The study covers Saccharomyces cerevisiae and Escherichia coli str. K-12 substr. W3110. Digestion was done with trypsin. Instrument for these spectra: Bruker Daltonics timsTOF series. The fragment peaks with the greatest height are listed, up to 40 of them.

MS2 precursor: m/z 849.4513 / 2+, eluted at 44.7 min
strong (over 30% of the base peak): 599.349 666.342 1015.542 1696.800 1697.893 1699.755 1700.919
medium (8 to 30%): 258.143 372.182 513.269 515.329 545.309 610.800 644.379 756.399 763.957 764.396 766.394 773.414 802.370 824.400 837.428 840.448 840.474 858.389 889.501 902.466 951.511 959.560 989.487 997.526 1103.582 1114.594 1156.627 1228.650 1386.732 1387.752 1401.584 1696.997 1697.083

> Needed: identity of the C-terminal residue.
R, arginine.

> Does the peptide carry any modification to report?
No, nothing to report.

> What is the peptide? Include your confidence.
GIIGENVLEEELLNR
Certainty: 99%

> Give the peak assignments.
515.33: y4, 644.38: y5, 773.41: y6, 902.47: y7, 1015.54: y8, 1114.59: y9, 1228.65: y10, 764.40: y13^2, 756.40: y6-NH3, 997.53: y8-H2O, 666.34: b7-NH3, 840.45: precursor-H2O^2, 1697.89: precursor

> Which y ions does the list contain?
y4, y5, y6, y7, y8, y9, y10 and y13.

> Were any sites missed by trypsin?
No missed sites.